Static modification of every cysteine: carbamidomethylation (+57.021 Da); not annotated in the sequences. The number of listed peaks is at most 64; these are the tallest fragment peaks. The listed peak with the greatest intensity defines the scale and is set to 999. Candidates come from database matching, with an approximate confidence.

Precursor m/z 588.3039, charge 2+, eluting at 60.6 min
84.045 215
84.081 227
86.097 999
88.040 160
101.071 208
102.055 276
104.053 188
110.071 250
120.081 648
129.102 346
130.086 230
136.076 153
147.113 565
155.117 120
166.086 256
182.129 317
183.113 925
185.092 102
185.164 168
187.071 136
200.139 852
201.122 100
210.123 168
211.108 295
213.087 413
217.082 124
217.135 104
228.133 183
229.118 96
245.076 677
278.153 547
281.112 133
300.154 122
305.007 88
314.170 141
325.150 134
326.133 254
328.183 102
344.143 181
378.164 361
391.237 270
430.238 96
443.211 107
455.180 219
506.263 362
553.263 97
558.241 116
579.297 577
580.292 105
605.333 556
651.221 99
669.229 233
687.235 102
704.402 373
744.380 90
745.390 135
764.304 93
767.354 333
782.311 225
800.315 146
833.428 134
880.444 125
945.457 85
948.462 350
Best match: QVDEVVDIMK
Match confidence: confident
Theoretical neutral mass: 1174.5904 Da
Matched intensity: 64%
Backbone bonds with an ion: 7 of 9
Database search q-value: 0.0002
Neutral mass: 1174.593 Da
Stretches of unproven order: Q1-V2, D3-E4
Annotation:
84.045 215 immonium E-H2O
84.081 227 immonium K-NH3
86.097 999 immonium L/I
88.040 160 immonium D
101.071 208 a1
102.055 276 immonium E
104.053 188 immonium M
110.071 250 n/a
120.081 648 n/a
129.102 346 y1-H2O
130.086 230 y1-NH3
136.076 153 n/a
147.113 565 y1
155.117 120 n/a
166.086 256 n/a
182.129 317 n/a
183.113 925 n/a
185.092 102 n/a
185.164 168 n/a
187.071 136 n/a
200.139 852 a2
201.122 100 int EV-CO
210.123 168 b2-H2O
211.108 295 b2-NH3
213.087 413 n/a
217.082 124 int DE-CO
217.135 104 n/a
228.133 183 b2
229.118 96 int EV
245.076 677 int DE
278.153 547 y2
281.112 133 n/a
300.154 122 n/a
305.007 88 n/a
314.170 141 int VVD
325.150 134 b3-H2O
326.133 254 b3-NH3
328.183 102 int EVV
344.143 181 int VDE
378.164 361 n/a
391.237 270 y3
430.238 96 n/a
443.211 107 int VDEV
455.180 219 b4-NH3
506.263 362 y4
553.263 97 b5-H2O
558.241 116 n/a
579.297 577 p-H2O++
580.292 105 n/a
605.333 556 y5
651.221 99 n/a
669.229 233 n/a
687.235 102 n/a
704.402 373 y6
744.380 90 n/a
745.390 135 n/a
764.304 93 n/a
767.354 333 b7-H2O
782.311 225 n/a
800.315 146 n/a
833.428 134 n/a
880.444 125 b8-H2O
945.457 85 n/a
948.462 350 y8

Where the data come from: The digest was prepared with trypsin. Run on Q Exactive HF-X, fragmented with HCD.